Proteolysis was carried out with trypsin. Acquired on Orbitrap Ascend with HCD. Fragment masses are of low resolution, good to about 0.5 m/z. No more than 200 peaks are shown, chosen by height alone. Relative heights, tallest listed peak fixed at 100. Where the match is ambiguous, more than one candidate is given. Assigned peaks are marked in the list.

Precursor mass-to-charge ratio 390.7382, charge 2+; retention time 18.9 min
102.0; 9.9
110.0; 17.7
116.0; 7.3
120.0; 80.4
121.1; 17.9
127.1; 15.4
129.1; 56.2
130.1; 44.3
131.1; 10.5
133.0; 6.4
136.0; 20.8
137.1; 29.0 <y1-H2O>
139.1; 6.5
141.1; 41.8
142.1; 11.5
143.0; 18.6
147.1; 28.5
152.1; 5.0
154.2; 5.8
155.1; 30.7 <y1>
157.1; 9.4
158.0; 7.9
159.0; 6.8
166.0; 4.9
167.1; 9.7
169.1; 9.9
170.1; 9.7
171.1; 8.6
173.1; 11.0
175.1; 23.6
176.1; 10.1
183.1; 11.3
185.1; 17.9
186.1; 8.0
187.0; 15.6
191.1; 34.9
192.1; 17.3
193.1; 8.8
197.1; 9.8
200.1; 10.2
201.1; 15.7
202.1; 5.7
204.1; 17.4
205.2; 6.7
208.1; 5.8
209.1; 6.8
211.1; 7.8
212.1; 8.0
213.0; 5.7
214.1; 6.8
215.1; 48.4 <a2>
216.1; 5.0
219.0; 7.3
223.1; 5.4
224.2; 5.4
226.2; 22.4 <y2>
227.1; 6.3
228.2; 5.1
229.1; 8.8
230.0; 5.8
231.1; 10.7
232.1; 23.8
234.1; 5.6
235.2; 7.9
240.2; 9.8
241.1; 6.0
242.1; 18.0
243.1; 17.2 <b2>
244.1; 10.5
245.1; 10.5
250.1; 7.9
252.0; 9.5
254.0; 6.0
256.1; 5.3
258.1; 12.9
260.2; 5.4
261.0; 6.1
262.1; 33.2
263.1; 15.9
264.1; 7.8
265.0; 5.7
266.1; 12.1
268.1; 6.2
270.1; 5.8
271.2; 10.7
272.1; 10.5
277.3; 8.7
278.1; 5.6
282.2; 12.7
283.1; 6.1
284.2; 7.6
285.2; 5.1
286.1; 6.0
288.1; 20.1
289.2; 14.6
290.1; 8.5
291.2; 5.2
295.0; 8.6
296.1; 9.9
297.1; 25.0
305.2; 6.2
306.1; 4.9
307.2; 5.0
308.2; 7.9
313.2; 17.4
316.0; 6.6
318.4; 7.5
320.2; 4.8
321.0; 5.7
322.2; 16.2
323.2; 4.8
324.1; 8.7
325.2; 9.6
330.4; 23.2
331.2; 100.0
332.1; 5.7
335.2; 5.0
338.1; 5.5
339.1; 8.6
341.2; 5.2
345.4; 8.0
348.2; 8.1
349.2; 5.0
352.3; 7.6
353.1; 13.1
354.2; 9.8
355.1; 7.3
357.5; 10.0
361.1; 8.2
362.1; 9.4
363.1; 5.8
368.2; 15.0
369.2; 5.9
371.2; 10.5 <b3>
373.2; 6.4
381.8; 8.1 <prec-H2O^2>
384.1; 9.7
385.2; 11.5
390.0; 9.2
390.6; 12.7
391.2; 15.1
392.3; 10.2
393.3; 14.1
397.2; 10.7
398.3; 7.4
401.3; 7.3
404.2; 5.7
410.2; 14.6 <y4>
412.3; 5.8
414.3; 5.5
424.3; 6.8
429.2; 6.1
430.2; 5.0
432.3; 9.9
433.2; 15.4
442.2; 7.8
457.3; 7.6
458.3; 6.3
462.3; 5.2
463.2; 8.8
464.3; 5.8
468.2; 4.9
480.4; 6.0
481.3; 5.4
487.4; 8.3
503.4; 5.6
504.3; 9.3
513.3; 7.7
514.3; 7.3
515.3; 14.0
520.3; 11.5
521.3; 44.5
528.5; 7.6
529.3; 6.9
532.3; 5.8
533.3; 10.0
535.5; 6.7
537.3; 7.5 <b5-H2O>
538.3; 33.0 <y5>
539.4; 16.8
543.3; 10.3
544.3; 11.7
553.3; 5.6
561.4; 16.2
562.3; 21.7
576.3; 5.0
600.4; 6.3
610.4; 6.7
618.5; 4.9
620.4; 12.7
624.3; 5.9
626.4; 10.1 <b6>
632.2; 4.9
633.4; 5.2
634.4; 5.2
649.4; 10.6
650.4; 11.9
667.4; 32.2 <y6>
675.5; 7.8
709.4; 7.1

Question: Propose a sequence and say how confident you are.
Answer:
1. LEQLAAK(+8) - secure

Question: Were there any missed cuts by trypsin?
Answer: The peptide contains none.

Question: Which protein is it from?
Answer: E3 SUMO-protein ligase RanBP2 (RANBP2, P49792), residues 2119 to 2125.

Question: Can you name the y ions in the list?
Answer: y1, y2, y4, y5 and y6.